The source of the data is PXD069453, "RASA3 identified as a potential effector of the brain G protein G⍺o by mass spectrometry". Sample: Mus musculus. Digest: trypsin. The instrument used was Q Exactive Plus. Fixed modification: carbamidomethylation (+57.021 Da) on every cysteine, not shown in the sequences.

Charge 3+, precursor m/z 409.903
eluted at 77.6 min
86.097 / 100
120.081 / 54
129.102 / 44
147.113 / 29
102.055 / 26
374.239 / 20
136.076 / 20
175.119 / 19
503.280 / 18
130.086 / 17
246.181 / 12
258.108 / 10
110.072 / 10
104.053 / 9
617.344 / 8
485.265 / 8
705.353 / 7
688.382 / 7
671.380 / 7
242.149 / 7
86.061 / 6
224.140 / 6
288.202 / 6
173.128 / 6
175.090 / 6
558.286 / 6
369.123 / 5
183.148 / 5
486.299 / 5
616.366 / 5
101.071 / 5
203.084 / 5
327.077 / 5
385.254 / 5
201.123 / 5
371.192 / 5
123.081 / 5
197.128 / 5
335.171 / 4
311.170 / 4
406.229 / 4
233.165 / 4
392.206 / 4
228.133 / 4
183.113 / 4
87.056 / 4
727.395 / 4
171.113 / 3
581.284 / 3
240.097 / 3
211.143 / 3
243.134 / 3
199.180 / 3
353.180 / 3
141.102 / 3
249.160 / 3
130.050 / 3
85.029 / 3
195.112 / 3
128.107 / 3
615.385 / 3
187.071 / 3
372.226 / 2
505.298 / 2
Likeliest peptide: [+42.0106]-AKLQELEGAVK
Confidence: moderate, 80%
Fragment matches: a1 at 86.06, L/I immonium at 86.10, Q immonium at 101.07, E immonium at 102.06, y1-H2O at 129.10, y1-NH3 at 130.09, y1 at 147.11, b2-H2O at 224.14, GAV internal at 228.13, EGA-H2O internal at 240.10, b2 at 242.15, y2 at 246.18, EGA internal at 258.11, LQE-H2O internal at 353.18, LQE internal at 371.19, y4 at 374.24, y5 at 503.28, y6 at 616.37, y7-H2O at 727.40